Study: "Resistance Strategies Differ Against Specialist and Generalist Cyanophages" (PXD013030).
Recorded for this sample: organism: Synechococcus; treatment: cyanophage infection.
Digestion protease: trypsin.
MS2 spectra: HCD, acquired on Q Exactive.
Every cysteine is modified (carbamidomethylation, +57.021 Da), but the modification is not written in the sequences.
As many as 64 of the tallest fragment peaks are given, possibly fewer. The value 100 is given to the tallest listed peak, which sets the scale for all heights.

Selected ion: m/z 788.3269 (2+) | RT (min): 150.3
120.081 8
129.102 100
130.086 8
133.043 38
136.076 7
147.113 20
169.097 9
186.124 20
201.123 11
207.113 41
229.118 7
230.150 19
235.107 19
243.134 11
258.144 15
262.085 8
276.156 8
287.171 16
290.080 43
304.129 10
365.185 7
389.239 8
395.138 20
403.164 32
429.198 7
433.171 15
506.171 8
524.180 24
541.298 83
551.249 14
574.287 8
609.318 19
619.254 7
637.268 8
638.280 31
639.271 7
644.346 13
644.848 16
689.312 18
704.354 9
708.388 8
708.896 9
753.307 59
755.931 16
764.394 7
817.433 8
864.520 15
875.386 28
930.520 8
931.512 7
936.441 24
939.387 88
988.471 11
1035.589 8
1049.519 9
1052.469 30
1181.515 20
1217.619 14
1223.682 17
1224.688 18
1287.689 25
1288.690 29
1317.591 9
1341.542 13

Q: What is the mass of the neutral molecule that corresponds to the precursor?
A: From (m/z − 1.00728) × 2 we get 1574.639 Da.

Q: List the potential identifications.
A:
1) SFCELWDSGEM(ox)AK 99%

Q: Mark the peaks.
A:
y1-H2O: 129.102
y8: 939.387
y7: 753.307
a2: 207.113
immonium C(cam): 133.043
int(CEL): 403.164
y6: 638.280
y9: 1052.469
y8-CH4SO: 875.386
b4: 524.180
b3: 395.138
y10: 1181.515
y1: 147.113
b2: 235.107
y7-CH4SO: 689.312
y5: 551.249
y11: 1341.542
y9-CH4SO: 988.471
y2-NH3: 201.123
b4-H2O: 506.171
immonium F: 120.081
y1-NH3: 130.086
b5: 637.268
b5-H2O: 619.254
y3: 365.185

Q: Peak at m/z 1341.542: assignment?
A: The annotation at m/z 1341.542 is y11, which stands for the last 11 residues (CELWDSGEMAK), charge 1+.

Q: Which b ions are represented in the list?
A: b2, b3, b4 and b5.

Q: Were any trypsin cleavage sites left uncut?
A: None present.

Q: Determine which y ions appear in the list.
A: y1, y3, y5, y6, y7, y8, y9, y10 and y11.